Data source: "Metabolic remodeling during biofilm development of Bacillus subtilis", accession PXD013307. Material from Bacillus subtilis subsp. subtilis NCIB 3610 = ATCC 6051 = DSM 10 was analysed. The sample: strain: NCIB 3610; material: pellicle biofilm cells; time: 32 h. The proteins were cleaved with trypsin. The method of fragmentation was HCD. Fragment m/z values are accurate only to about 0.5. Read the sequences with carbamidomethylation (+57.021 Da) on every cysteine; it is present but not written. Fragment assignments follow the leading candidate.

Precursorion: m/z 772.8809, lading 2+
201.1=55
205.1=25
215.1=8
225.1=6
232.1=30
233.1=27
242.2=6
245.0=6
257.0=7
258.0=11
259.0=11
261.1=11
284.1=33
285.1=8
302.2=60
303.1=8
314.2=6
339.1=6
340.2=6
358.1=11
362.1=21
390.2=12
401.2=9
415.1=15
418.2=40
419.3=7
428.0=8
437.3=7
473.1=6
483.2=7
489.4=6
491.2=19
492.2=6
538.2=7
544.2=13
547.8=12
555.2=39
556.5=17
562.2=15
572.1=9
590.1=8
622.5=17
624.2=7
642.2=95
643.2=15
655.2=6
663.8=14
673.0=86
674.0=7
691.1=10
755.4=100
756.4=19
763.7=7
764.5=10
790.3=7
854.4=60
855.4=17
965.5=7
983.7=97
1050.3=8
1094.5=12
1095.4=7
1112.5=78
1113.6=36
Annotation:
* 232.1 = y2
* 418.2 = y3
* 555.2 = y4
* 642.2 = y5
* 755.4 = y6
* 854.4 = y7
* 1112.5 = y9
* 622.5 = y10^2
* 673.0 = y11^2
* 201.1 = b2
* 302.2 = b3
* 562.2 = b5
* 691.1 = b6
* 790.3 = b7
* 215.1 = y2-17
* 401.2 = y3-17
* 538.2 = y4-17
* 624.2 = y5-18
* 965.5 = y8-18
* 483.2 = y8-18^2
* 1094.5 = y9-18
* 547.8 = y9-18^2
* 663.8 = y11-18^2
* 284.1 = b3-18
* 415.1 = b4-18
* 544.2 = b5-18
* 419.3 = y3 isotope
* 643.2 = y5 isotope
* 756.4 = y6 isotope
* 855.4 = y7 isotope
* 1113.6 = y9 isotope
Matches:
1. TVTMEEVLSHWGR - 0.99
Mods: none; Elemental formula: C67H105N19O21S; Mass error: +1.3 ppm; Backbone bonds with an ion: 10 of 12; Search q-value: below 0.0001; Source protein: ATP-dependent dethiobiotin synthetase BioD (bioD, P53558); Precursor neutral mass: 1543.747 Da; Residues whose order the peaks leave open: T1-V2, G12-R13